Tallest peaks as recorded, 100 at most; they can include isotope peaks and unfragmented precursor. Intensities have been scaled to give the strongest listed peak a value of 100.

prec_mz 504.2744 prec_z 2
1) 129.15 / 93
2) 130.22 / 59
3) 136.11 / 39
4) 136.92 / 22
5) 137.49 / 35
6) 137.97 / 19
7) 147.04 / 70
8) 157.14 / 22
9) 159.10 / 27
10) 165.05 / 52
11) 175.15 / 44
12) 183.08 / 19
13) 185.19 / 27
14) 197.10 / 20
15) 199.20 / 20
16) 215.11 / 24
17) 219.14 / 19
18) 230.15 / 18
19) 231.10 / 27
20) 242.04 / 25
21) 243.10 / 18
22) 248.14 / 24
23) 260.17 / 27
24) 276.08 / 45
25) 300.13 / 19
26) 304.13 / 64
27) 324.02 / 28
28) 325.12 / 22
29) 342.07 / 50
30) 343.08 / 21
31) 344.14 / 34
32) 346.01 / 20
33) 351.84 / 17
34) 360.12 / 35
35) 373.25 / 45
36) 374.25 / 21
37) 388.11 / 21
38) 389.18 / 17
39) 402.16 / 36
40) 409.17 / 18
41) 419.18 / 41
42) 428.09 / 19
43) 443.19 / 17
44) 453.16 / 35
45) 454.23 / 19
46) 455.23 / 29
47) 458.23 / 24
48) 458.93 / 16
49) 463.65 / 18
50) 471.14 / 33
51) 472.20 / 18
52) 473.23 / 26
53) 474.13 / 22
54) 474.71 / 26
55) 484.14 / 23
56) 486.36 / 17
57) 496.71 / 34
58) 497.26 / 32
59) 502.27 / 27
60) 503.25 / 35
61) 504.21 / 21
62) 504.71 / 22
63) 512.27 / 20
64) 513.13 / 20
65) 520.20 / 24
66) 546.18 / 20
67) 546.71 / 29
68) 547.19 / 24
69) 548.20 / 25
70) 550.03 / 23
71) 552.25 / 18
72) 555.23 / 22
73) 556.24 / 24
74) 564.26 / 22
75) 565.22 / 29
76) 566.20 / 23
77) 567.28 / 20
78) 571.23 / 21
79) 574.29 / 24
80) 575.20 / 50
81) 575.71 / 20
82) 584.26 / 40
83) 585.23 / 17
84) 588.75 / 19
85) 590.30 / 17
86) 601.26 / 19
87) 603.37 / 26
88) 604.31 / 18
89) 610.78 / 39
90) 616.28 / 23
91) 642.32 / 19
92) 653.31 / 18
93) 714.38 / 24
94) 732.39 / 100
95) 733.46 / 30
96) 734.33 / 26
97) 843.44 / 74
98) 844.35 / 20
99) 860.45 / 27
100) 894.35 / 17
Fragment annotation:
129.15  y1-H2O
147.04  y1
248.14  a2
260.17  y2
276.08  b2
373.25  y3
388.11  b3-NH3
502.27  y4
603.37  y5
732.39  y6
733.46  y6+i
860.45  y7
What it could be:
#1 FQETELLK - 99%
Mods: none
Formula: C46H74N10O15
Calculated monoisotopic mass: 1006.5335 Da
Mass error: +0.7 ppm
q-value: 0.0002
Protein: 5-oxoprolinase (ATP-hydrolyzing) (Tery_1019, Q117C9)
Neutral mass: 1006.534 Da
Stretches of unproven order: none

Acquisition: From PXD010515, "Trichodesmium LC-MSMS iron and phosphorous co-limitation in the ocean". The sample material stems from Trichodesmium erythraeum IMS101. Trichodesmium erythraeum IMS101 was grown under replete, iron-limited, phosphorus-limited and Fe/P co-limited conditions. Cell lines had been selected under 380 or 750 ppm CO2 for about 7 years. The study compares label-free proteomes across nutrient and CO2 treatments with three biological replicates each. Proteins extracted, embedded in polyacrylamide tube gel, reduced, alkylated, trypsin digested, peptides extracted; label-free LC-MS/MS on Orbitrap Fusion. Conditions of this sample: strain: IMS101. Protease for the digest: trypsin. The instrument used was Orbitrap Fusion. The fragment scans are low resolution (about ±0.5 m/z).